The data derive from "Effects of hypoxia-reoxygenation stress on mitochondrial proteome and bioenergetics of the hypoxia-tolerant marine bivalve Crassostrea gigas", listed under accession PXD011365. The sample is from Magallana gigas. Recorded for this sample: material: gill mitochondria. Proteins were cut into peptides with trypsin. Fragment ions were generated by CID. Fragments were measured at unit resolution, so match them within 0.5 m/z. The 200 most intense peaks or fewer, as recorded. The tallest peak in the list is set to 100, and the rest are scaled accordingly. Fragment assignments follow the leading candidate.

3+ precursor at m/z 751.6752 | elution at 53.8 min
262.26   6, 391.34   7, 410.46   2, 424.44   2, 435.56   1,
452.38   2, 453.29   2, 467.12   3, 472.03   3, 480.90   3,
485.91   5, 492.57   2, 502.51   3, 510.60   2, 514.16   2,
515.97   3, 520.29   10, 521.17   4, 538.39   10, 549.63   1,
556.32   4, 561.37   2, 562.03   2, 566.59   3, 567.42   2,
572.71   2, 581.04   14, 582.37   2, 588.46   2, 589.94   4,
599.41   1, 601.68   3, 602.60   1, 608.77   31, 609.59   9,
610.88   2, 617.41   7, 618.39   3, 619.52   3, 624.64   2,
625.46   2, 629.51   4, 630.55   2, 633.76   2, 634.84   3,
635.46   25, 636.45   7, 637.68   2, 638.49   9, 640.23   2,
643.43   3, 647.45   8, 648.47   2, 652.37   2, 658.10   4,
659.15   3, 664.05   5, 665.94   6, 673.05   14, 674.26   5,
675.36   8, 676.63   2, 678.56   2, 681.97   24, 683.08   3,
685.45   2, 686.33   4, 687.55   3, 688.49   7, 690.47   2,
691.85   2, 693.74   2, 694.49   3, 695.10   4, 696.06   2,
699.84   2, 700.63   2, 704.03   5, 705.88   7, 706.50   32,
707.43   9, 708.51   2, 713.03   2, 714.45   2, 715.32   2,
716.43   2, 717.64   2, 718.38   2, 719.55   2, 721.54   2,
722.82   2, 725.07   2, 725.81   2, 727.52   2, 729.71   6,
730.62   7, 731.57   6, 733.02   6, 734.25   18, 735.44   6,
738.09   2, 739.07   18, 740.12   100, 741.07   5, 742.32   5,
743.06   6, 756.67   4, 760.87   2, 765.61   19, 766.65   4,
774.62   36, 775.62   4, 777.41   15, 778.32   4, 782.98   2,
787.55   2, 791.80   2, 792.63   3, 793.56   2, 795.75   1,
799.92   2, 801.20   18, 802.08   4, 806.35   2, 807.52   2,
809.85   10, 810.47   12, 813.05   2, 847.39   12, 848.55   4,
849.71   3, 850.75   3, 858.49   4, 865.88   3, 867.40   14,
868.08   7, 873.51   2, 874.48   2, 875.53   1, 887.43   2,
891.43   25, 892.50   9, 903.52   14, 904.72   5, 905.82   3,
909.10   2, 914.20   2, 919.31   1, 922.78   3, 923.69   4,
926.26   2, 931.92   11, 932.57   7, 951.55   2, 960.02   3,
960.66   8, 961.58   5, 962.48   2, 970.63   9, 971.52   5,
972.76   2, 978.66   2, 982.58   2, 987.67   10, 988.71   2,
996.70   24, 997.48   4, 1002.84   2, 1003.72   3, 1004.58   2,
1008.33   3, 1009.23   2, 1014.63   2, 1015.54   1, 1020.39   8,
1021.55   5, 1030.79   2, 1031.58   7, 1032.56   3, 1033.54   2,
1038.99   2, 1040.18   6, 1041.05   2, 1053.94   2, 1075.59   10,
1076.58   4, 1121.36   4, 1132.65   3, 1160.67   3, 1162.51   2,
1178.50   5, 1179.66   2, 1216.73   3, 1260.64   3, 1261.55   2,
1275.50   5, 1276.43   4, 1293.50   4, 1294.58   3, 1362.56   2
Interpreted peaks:
- 262.26: y2
- 391.34: y3
- 520.29: y4
- 521.17: y4 13C
- 538.39: b10^2 or b5-H2O
- 556.32: b5
- 581.04: y11-H2O^2
- 608.77: b12-H2O^2 or b12-NH3^2
- 635.46: y5
- 636.45: y5 13C
- 638.49: y12-H2O^2
- 643.43: b6
- 673.05: b13-H2O^2
- 681.97: b13^2
- 706.50: y6
- 707.43: y6 13C
- 739.07: b14^2
- 765.61: b15-H2O^2
- 774.62: b15^2
- 777.41: y7
- 778.32: y7 13C
- 801.20: b16-H2O^2
- 809.85: b16^2
- 847.39: b8
- 848.55: b8 13C
- 867.40: b17^2
- 891.43: y8
- 892.50: y8 13C
- 931.92: b18^2
- 987.67: b19-H2O^2
- 996.70: b19^2
- 1020.39: y9
- 1021.55: y9 13C
- 1075.59: b10
- 1076.58: b10 13C
- 1132.65: b11
- 1178.50: y11
- 1179.66: y11 13C
- 1293.50: y12
- 1294.58: y12 13C
Candidates, best first: {"NGRDLSGFIDGTENAADEESR": "confident"}
Error: +4.3 ppm
Matched intensity: 43%
Bond coverage: 14 of 20
Residues the ladder does not order: N1-L5, G7-F8, S20-R21